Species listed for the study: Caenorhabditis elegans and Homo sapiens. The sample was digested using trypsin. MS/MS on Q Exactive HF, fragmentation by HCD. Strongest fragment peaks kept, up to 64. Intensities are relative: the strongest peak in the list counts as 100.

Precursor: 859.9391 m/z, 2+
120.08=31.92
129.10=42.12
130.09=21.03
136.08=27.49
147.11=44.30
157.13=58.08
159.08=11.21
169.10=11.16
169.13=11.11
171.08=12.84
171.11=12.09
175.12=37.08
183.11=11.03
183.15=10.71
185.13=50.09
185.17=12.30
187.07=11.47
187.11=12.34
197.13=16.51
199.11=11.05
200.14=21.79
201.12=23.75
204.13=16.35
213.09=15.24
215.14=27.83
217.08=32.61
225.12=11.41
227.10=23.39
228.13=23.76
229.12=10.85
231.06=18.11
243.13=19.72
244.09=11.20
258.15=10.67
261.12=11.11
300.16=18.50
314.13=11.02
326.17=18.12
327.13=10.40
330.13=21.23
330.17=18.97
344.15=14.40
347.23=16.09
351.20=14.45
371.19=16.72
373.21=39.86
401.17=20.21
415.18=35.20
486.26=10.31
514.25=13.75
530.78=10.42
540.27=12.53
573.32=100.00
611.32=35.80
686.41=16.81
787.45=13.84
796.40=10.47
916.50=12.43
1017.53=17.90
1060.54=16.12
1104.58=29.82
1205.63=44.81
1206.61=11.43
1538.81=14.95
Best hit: ALDDVTSTETLPESLK
Reliability: high, 99%
PTMs: none; Molecular formula: C73H123N17O30; Monoisotopic mass: 1717.8622 Da; Precursor mass error: +0.9 ppm; Bond coverage: 11 of 15; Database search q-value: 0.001; Organism: Caenorhabditis elegans; Peptide ends: one end was not made by the enzyme
Fragment assignments: 573.32 is y5, 157.13 is a2, 185.13 is b2, 1205.63 is y11, 147.11 is y1, 129.10 is y1-H2O, 415.18 is b4, 1104.58 is y10, 330.13 is DDV internal, 130.09 is y1-NH3, 330.17 is ESL internal, 300.16 is b3, 686.41 is y6, 347.23 is y3, 344.15 is LDD internal, 787.45 is y7, 514.25 is b5, 916.50 is y8, 314.13 is PES internal, 486.26 is a5